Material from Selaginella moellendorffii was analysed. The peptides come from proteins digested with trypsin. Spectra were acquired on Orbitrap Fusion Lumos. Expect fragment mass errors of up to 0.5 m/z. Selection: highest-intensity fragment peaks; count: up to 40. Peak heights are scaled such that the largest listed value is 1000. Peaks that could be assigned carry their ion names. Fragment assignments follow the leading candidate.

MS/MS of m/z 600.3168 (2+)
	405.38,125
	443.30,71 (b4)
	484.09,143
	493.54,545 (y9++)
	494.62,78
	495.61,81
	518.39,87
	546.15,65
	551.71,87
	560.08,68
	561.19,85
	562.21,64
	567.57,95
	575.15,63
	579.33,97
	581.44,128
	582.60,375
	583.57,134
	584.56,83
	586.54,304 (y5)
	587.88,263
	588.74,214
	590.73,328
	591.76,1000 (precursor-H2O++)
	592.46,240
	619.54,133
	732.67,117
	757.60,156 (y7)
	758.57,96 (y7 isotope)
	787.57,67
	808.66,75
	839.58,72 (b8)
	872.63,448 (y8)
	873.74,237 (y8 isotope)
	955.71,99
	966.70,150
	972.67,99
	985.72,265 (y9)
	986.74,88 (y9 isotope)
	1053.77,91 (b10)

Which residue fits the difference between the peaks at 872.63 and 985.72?
The residue mass of leucine or isoleucine (L/I) is 113.08, which matches the gap of 113.09.

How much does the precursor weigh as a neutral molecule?
1198.619 Da, obtained as 2 × (m/z − 1.00728).

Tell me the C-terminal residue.
K (lysine).

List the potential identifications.
DVIDGNPQTLK (0.99)

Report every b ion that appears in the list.
b4, b8 and b10.

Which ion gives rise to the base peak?
mz=591.76; ion=precursor-H2O++; description=the whole peptide after loss of water

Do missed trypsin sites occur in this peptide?
None.